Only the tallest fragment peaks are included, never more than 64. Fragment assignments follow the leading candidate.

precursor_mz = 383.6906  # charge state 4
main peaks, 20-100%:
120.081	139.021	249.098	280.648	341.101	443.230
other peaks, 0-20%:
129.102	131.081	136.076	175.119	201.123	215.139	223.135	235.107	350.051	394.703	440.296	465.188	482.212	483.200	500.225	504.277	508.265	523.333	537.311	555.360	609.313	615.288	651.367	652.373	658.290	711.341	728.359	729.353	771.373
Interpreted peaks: 120.081 (immonium F), 175.119 (y1), 223.135 (y3++), 235.107 (int. FS), 249.098 (b2-NH3), 280.648 (y4++), 394.703 (y6++), 443.230 (y7++), 482.212 (b4-H2O), 483.200 (b4-NH3), 500.225 (b4), 658.290 (y5-NH3), 711.341 (int. PLDDRN), 771.373 (y6-NH3)
ID: QHFSFPLDDRNR
Assignment confidence: confident, 99%
PTMs: none
Elemental formula: C67H98N22O20
Theoretical neutral mass: 1530.7328 Da
Precursor mass error: +0.3 ppm
Protein match: Myb-binding protein 1A (Mybbp1a, Q7TPV4)
Position in protein: 497-508
Neutral mass: 1530.733 Da
Residues whose order the peaks leave open: Q1-S4, L7-D8, R10-N11

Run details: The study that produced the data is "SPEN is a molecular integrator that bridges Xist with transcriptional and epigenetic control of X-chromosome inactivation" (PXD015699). Sample from Mus musculus. Conditions of this sample: material: nuclear extract; extract: GFP-trap immunoprecipitate. The digest was prepared with trypsin. The measurements used Q Exactive HF-X as the mass spectrometer and HCD for fragmentation.